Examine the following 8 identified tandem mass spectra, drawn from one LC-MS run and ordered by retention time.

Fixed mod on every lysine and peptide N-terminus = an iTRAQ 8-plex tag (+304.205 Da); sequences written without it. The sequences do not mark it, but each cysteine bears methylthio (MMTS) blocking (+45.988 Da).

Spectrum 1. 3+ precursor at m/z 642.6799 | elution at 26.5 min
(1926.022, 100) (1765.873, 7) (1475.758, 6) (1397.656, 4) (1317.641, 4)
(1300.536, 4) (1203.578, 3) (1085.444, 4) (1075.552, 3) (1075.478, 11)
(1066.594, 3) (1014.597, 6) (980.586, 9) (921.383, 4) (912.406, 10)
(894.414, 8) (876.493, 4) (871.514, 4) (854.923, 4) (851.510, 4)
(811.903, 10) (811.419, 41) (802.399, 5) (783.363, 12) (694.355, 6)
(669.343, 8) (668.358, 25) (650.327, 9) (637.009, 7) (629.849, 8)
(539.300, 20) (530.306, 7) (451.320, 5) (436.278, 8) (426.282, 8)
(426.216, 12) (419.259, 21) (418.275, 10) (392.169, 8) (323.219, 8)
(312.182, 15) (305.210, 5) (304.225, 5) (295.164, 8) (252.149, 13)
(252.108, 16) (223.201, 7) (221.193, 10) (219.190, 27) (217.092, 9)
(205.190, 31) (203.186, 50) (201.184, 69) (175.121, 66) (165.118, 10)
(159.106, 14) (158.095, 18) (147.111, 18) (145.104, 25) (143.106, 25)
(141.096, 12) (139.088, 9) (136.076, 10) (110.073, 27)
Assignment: NKYEDEINHR (very high)
Modified residues: only the fixed ones; Chemical formula: C69[13C]14H132N24[15N]2O26
Interpreted peaks:
1926.022	prec
175.121	y1
110.073	imm. H
668.358	y5
419.259	b1
539.300	y4
158.095	y1-NH3
312.182	y2
783.363	y6
426.216	y3
1075.478	y8
136.076	imm. Y
912.406	y7
650.327	y5-H2O
894.414	y7-H2O
426.282	b2^2
629.849	b5^2
637.009	prec-NH3^3

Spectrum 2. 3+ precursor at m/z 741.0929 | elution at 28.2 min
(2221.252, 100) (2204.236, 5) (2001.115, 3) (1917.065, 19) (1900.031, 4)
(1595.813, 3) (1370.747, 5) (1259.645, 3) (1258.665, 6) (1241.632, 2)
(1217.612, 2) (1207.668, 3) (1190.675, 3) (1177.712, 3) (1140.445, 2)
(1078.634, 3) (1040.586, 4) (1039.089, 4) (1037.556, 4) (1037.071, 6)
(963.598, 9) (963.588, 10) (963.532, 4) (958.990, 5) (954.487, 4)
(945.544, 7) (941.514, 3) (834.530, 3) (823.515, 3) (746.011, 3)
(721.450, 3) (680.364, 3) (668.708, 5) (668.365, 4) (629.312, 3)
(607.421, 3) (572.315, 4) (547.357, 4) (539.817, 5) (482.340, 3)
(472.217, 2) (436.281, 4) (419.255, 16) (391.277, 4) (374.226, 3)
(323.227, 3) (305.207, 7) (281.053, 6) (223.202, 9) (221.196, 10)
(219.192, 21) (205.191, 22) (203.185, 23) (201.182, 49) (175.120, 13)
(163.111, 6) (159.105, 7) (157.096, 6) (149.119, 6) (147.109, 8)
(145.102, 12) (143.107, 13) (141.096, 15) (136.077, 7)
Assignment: NKYEDEINKR (high)
Modified residues: only the fixed ones; Chemical formula: C76[13C]21H161N26[15N]3O29
Interpreted peaks:
419.255	b1
175.120	y1
963.588	y5
136.077	imm. Y
1258.665	b5
1370.747	y8
539.817	y6^2
721.450	y3
834.530	y4
607.421	y2
1078.634	y6
1207.668	y7

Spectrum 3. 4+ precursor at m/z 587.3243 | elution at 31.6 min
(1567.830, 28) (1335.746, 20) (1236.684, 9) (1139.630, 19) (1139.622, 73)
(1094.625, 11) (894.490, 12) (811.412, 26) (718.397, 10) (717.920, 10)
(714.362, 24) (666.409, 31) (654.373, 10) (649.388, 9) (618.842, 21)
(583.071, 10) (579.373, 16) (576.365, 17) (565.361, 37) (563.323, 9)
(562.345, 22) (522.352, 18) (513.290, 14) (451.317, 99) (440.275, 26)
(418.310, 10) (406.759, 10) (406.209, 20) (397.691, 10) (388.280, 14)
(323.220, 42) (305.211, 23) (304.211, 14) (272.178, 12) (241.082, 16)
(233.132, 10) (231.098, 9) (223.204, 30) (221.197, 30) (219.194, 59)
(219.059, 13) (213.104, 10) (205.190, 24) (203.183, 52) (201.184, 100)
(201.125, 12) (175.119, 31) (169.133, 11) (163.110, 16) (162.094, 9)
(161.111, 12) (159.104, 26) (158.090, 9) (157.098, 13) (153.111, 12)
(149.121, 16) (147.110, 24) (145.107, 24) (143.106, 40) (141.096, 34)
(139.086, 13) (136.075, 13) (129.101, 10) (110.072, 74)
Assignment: RELHGQNPVVTPCNK (very high)
Modified residues: only the fixed ones; Chemical formula: C86[13C]14H168N30[15N]2O28S2
Interpreted peaks:
451.317	y1
110.072	imm. H
1139.622	b7
565.361	y2
811.412	y4
714.362	y3
305.211	whole tag
618.842	b8^2
406.209	y4^2
1335.746	b9
513.290	b6^2
583.071	prec-NH3^4
397.691	y4-NH3^2
1236.684	b8

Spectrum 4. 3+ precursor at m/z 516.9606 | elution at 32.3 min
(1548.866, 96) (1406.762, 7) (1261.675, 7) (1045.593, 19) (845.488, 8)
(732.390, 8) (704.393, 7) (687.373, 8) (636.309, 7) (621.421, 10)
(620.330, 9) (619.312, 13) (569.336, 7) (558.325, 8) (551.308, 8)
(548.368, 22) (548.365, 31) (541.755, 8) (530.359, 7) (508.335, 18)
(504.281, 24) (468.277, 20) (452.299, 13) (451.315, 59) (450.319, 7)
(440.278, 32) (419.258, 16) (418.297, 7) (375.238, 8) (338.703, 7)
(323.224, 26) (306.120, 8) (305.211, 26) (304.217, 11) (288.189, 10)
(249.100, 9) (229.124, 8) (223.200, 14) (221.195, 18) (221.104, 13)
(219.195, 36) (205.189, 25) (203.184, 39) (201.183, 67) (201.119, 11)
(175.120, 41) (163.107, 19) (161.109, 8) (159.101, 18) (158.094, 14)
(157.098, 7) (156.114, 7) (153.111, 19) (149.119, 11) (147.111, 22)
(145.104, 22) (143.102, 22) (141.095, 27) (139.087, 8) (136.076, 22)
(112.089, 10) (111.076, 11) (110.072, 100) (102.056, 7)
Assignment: NREILDESLR (high)
Modified residues: only the fixed ones; Chemical formula: C58[13C]7H113N20[15N]O22
Interpreted peaks:
1548.866	prec
175.120	y1
504.281	y4
1045.593	b6
419.258	b1
158.094	y1-NH3
619.312	y5
112.089	imm. R-NH3
288.189	b2^2
732.390	y6
845.488	y7
687.373	b3-NH3
375.238	y3
558.325	b2-NH3
102.056	imm. E
1261.675	b8
704.393	b3

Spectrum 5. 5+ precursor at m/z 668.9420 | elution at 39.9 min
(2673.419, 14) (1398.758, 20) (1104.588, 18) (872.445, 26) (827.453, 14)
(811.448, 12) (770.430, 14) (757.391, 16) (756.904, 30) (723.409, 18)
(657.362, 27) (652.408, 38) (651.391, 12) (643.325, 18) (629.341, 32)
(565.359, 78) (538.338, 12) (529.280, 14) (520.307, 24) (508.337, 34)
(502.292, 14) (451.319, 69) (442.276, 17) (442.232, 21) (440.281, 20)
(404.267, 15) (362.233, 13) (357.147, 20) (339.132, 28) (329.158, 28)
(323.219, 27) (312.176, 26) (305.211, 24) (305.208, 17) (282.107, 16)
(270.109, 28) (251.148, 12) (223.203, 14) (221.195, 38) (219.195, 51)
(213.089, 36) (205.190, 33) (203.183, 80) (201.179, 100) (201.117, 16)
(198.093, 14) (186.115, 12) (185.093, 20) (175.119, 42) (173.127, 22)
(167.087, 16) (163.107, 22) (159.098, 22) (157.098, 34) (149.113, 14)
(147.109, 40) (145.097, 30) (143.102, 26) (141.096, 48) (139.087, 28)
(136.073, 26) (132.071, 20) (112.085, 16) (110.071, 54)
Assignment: TNHIGHTGYLNTVTVSPDGSLCASGGK (high)
Modified residues: only the fixed ones; Chemical formula: C128[13C]14H230N40[15N]2O46S2
Interpreted peaks:
565.359	y3
451.319	y1
110.071	imm. H
508.337	y2
756.904	b11^2
270.109	int PDG
657.362	b3
136.073	imm. Y
305.211	whole tag
520.307	b2
1398.758	b10
643.325	b9^2
1104.588	b8-H2O
502.292	b2-H2O
827.453	b5

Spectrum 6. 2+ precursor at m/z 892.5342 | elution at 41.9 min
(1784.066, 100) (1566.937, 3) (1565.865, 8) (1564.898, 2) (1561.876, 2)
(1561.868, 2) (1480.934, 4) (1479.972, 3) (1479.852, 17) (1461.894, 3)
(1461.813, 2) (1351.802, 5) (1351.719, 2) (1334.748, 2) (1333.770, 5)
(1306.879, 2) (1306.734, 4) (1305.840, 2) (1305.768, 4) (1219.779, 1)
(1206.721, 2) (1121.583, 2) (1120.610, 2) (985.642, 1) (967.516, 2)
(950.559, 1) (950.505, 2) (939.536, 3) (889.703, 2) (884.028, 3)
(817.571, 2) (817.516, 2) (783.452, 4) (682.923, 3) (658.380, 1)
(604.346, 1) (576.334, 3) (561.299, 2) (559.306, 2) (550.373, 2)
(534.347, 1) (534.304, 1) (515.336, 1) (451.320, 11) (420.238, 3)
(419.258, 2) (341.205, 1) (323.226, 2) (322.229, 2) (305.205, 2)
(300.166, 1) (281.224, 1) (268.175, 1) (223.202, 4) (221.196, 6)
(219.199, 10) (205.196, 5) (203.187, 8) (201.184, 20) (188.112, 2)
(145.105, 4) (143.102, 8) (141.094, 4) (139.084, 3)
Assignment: DRPFFPGLVK (high)
Modified residues: only the fixed ones; Chemical formula: C71[13C]14H134N20[15N]2O19
Interpreted peaks:
1784.066	prec
451.320	y1
1333.770	b9
884.028	prec-NH3^2
420.238	b1
576.334	b2
682.923	y9^2
559.306	b2-NH3
561.299	b7^2
1121.583	b7
950.505	b5-NH3
550.373	y2
967.516	b5
658.380	b9-H2O^2

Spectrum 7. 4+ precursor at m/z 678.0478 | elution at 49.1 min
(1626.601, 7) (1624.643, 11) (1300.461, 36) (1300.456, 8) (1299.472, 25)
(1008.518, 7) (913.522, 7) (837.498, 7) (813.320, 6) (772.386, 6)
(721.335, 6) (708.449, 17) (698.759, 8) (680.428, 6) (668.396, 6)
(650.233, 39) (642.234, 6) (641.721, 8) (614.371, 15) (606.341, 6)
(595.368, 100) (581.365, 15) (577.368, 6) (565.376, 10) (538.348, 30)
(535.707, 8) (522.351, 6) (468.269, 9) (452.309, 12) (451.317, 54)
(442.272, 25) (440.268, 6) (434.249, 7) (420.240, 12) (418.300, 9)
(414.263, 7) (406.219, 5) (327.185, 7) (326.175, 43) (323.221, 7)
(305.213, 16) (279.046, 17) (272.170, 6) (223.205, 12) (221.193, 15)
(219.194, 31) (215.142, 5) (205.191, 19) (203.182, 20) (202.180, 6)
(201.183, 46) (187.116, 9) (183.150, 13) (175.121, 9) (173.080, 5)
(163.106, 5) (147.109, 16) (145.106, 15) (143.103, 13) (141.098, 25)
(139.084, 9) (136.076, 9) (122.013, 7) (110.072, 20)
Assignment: HTGCCGDNDPIDVCEIGSK (very high)
Modified residues: only the fixed ones; Chemical formula: C94[13C]14H177N29[15N]2O37S6
Interpreted peaks:
595.368	y3
451.317	y1
650.233	b9^2
538.348	y2
442.272	b1
1299.472	b9
110.072	imm. H
708.449	y4
305.213	whole tag
1624.643	b12
698.759	b10^2
641.721	b9-NH3^2
837.498	y5
577.368	y3-H2O

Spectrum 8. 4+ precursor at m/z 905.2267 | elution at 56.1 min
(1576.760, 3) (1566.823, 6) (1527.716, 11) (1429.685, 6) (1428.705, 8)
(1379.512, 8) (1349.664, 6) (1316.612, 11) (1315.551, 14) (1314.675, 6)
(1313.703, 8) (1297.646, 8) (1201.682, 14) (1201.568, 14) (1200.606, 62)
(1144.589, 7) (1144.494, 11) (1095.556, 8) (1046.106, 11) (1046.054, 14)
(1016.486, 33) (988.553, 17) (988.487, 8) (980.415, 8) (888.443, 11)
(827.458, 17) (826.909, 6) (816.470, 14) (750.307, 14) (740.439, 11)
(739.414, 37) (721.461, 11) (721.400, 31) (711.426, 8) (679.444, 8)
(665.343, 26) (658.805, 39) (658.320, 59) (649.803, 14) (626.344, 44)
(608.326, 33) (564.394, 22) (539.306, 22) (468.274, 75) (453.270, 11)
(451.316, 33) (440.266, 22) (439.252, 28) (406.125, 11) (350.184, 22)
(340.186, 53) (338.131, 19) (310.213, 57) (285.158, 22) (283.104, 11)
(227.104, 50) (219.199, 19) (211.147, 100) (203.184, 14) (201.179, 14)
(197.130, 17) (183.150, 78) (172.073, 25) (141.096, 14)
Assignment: YASICQQNGIVPIVEPEILPDGDHDLK (very high)
Modified residues: only the fixed ones; Chemical formula: C146[13C]14H257N39[15N]2O49S2
Interpreted peaks:
468.274	b1
1200.606	y8
310.213	int IVP
340.186	int PEI
626.344	b3
739.414	b4
608.326	b3-H2O
1016.486	b6
451.316	y1
439.252	int PIVE
665.343	int PIVEPE
539.306	b2
564.394	y2
988.553	y6
1046.054	y16^2
453.270	int PEIL
1527.716	b25^2
888.443	b5
988.487	a6
1313.703	y9
1428.705	b10
1566.823	y26-H2O^2

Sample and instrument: The sample was sourced from Homo sapiens. Experimental condition: strain: Calu-3; material: cells. Proteolysis was carried out with trypsin. Tandem mass spectra were obtained on TripleTOF 5600.